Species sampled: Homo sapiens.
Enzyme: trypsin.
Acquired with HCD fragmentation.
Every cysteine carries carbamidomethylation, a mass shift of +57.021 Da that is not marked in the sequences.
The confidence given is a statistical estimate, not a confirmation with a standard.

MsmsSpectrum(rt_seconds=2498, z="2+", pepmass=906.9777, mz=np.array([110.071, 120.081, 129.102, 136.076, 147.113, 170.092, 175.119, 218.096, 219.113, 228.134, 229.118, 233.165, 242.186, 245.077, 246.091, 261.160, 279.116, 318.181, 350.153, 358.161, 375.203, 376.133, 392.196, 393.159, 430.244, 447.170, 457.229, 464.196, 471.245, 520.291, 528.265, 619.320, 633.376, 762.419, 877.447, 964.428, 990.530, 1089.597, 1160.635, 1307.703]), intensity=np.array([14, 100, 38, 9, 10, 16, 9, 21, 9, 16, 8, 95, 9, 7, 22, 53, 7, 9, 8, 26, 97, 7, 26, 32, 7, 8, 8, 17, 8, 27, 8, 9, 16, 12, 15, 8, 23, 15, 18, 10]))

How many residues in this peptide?
15 amino acid residues.

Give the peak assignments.
147.113 y1 | 392.196 y3 | 520.291 y4 | 633.376 y5 | 762.419 y6 | 877.447 y7 | 990.530 y8 | 1089.597 y9 | 1160.635 y10 | 1307.703 y11 | 261.160 b2 | 375.203 b3 | 129.102 y1-H2O | 233.165 a2 | 218.096 int NM-CO | 219.113 int FA | 228.134 int IN | 229.118 int LD | 242.186 int LK | 245.077 int DE | 246.091 int NM | 279.116 int MF | 318.181 int FAV | 350.153 int MFA | 358.161 int LDE | 393.159 int NMF | 457.229 int VLDE | 464.196 int NMFA | 471.245 int LDEL | 120.081 F immonium

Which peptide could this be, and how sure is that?
FINMFAVLDELKNMK (confident)

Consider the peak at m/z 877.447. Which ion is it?
The peak at m/z 877.447 comes from y7, that is, the last 7 residues (DELKNMK), charge 1+.

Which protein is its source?
Cytoplasmic FMR1-interacting protein 1 (CYFIP1, Q7L576), residues 164 to 178 (not unique: other genes encoding it, 1).

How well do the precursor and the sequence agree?
By calculation the m/z is 906.9730, which means an error of +5.2 ppm.